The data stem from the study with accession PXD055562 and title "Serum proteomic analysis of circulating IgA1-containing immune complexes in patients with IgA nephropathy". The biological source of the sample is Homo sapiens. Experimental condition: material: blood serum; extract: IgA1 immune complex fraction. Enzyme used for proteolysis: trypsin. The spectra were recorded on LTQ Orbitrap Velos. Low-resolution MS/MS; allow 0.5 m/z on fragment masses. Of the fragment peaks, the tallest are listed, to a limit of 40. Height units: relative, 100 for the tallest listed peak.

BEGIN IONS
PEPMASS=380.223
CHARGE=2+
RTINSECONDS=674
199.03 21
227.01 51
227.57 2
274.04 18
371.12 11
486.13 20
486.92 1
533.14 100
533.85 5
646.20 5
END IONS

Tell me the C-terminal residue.
R = arginine.

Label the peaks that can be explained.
{"a(2)": 199.03, "b(2)": 227.01, "y(2)": 274.04, "b(5)": 486.13, "y(5)": 533.14, "y(6)": 646.20}

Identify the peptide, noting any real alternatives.
ILGSDVR
ID confidence: almost certain, 98%
Competing matches: none close

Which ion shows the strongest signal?
m/z 533.14 is due to y(5), that is, the last 5 residues (GSDVR), charge 1+.